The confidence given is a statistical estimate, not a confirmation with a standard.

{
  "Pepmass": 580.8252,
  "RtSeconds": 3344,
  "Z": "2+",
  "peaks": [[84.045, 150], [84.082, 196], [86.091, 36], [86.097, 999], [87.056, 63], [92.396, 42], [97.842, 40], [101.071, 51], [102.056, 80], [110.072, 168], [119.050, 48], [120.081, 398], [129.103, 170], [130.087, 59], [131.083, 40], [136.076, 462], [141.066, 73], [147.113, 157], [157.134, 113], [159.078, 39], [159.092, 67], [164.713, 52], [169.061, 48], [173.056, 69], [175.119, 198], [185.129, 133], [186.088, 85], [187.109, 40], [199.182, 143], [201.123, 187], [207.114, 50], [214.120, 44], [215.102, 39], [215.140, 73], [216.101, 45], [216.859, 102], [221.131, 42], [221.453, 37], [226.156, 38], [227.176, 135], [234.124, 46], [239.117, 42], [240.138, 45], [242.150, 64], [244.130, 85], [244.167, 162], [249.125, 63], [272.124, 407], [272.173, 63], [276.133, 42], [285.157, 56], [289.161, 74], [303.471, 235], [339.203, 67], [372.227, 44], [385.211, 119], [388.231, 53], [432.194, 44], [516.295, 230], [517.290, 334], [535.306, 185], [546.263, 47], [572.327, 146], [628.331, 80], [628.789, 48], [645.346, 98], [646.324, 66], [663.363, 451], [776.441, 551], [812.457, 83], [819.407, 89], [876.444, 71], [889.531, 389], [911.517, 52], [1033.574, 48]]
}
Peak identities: y1+ +R = 175.119, y2+ +N = 289.161, y3+ +V = 388.231, y4+ +F = 535.306, y5+ +Q = 663.363, y6+ +L = 776.441, y7+ +L = 889.531, b2+ +DG = 173.056, b3+ +V = 272.124, b4+ +L = 385.211, y4-H2O+ = 517.290, y5-NH3+ = 646.324, a3+ = 244.130, internal-LL-CO = 199.182, internal-VN = 214.120, internal-LL = 227.176, internal-LQ = 242.150, internal-QF = 276.133, imm Q-NH3 = 84.045, imm L/I = 86.097, imm N = 87.056, imm Q = 101.071, imm F = 120.081
Sequence: DGVLLQFVNR
Match confidence: confident
Other candidates: n/a
Chemical formula: C52H85N15O15
Calculated monoisotopic mass: 1159.6350 Da
Error: +0.8 ppm
Bond coverage: 8 of 9
Source protein: Protein purity of essence (poe, Q9VLT5)
Protein positions: 2691-2700
Precursor neutral mass: 1159.636 Da

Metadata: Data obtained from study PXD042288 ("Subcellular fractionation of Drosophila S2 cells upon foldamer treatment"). Taxon: Drosophila melanogaster. Experimental condition: material: cultured cells; medium: Schneider's Drosophila medium; time: 48 h. Proteins were subjected to digestion with trypsin. Precursors were fragmented using HCD; instrument: Q Exactive HF.